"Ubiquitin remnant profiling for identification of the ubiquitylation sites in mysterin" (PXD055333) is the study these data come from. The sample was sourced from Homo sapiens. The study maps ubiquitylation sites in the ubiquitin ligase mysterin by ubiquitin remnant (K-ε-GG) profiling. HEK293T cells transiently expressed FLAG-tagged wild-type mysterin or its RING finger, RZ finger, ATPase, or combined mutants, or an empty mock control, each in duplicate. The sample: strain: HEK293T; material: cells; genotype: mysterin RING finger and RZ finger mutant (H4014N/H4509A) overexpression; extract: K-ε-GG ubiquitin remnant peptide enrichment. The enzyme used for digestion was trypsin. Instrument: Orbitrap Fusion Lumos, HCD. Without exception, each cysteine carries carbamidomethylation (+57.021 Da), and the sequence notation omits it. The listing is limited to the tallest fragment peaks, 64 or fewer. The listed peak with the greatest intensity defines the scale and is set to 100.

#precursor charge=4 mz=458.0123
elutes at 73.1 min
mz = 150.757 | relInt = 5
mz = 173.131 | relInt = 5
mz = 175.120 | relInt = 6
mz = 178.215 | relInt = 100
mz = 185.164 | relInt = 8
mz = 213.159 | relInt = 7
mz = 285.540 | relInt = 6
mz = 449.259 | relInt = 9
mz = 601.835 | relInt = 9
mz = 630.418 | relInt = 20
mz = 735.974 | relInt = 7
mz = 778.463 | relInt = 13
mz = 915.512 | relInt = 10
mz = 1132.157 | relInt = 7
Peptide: VLETLASSLHTLK[+114.0429]FR, probability 90%
Mods: a diglycine remnant of ubiquitin on K13
Monoisotopic mass: 1828.0207 Da
Precursor mass error: -0.3 ppm
Explained intensity: 30%
Stretches of unproven order: V1-L2, E3-A6, S7-L9, T11-F14
Annotation: 175.120 y1+; 778.463 y5+; 915.512 y6+; 601.835 y9++; 213.159 b2+; 449.259 y6-H2O++; 185.164 a2+